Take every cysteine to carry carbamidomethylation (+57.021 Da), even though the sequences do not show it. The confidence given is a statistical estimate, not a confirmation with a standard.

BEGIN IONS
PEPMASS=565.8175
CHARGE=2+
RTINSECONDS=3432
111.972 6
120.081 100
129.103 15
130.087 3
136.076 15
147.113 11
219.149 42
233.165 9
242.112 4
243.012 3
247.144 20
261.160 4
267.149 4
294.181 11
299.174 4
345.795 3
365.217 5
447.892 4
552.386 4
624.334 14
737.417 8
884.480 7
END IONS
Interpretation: VFFLASTAFK, near certain
Modifications: none | Elemental formula: C57H83N11O13 | Calculated monoisotopic mass: 1129.6172 Da | Matched intensity: 85% | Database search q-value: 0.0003 | Protein match: Glutamine-dependent NAD(+) synthetase (nadE, S5ZRJ7) | Residues: 596-605 | Neutral mass: 1129.620 Da | Residues whose order the peaks leave open: V1-F2, A5-T7
Peak labels: y1 at 147.113; y2 at 294.181; y3 at 365.217; y6 at 624.334; y7 at 737.417; y8 at 884.480; b2 at 247.144; y1-H2O at 129.103; y1-NH3 at 130.087; a2 at 219.149; internal-FL-CO at 233.165; internal-FL at 261.160; F immonium at 120.081

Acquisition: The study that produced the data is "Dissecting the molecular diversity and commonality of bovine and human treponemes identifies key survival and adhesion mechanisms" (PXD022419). Conditions of this sample: organism: Treponema pedis; material: cell pellet. Proteins were cut into peptides with trypsin. Acquisition was done on Q Exactive.